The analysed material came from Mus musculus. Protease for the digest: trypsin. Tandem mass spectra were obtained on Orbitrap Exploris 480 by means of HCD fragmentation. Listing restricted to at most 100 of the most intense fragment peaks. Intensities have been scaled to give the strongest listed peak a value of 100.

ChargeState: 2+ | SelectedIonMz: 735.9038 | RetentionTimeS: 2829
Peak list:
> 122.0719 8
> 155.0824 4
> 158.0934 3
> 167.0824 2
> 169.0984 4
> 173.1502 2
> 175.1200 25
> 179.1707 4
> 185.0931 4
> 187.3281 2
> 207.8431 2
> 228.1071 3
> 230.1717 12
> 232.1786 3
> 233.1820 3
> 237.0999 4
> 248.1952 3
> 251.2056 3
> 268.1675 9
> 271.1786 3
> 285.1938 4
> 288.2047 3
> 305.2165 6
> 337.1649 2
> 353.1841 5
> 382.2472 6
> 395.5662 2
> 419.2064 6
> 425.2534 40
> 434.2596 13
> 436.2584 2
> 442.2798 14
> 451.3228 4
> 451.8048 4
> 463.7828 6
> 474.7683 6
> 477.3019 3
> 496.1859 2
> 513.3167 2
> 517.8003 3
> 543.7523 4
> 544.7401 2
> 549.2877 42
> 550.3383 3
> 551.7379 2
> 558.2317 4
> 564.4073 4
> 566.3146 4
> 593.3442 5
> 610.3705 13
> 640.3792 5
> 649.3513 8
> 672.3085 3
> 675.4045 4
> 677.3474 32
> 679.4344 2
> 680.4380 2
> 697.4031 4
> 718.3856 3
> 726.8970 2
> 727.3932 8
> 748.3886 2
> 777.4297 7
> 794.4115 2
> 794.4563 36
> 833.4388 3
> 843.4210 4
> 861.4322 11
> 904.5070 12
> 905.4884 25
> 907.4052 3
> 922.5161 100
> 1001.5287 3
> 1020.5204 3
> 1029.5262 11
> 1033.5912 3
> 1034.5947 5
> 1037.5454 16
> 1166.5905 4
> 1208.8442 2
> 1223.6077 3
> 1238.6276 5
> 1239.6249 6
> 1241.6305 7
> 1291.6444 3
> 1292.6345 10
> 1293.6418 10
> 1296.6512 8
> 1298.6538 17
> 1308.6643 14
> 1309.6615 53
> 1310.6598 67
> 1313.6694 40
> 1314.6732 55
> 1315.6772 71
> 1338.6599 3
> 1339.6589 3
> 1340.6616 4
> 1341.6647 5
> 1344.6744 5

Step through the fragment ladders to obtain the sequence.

Precursor: m/z 735.9038; charge: 2+; neutral mass: 1469.793 Da.

Reading the y ions from the C-terminus, with water plus a proton (19.018) as the start:
y1 175.1200: +156.1022 = R
y2 288.2047: +113.0847 = L/I
y4 442.2798: +154.0751 = a mass that would fit G + P
y5 513.3167: +71.0369 = A
y6 610.3705: +97.0538 = P
y7 697.4031: +87.0326 = S
y8 794.4563: +97.0532 = P
y9 922.5161: +128.0598 = Q
y10 1037.5454: +115.0293 = D
MH+ exceeds the last y ion by 433.25, corresponding to E with the terminal +304.21

The b ions, taken from the N-terminus, build up from a proton (1.007):
b1 434.2596: +433.2523 = E with the terminal +304.21
b2 549.2877: +115.0281 = D
b3 677.3474: +128.0597 = Q
b5 861.4322: +184.0848 = a mass that would fit P + S
b7 1029.5262: +168.0940 = a mass that would fit A + P

Sequence with mass gaps: (tmtpro)-EDQPSPA<gap 154.0751>LR. Mass does not tell L from I, so L stands for either.

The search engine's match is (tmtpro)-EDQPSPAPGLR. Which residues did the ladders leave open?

154.0751 = PG (calculated 154.074)
The peptide's calculated mass is 1469.780 Da.

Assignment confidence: very high, 99%
Peak identities:
| m/z | ion |
|---|---|
| 175.1200 | y1 |
| 288.2047 | y2 |
| 442.2798 | y4 |
| 513.3167 | y5 |
| 610.3705 | y6 |
| 697.4031 | y7 |
| 794.4563 | y8 |
| 922.5161 | y9 |
| 1037.5454 | y10 |
| 434.2596 | b1 |
| 549.2877 | b2 |
| 677.3474 | b3 |
| 861.4322 | b5 |
| 1029.5262 | b7 |
| 158.0934 | y1-NH3 |
| 271.1786 | y2-NH3 |
| 425.2534 | y4-NH3 |
| 593.3442 | y6-NH3 |
| 777.4297 | y8-NH3 |
| 904.5070 | y9-H2O |
| 905.4884 | y9-NH3 |
| 1020.5204 | y10-NH3 |
| 843.4210 | b5-H2O |
| 649.3513 | a3 |
| 833.4388 | a5 |
| 1001.5287 | a7 |
| 726.8970 | precursor-H2O++ |
| 727.3932 | precursor-NH3++ |
| 155.0824 | PG internal |
| 167.0824 | PS-H2O internal |
| 169.0984 | PA internal |
| 185.0931 | PS internal |
| 268.1675 | PGL internal |
| 353.1841 | PSPA internal |
| 436.2584 | PAPGL internal |
| 305.2165 | intact tag |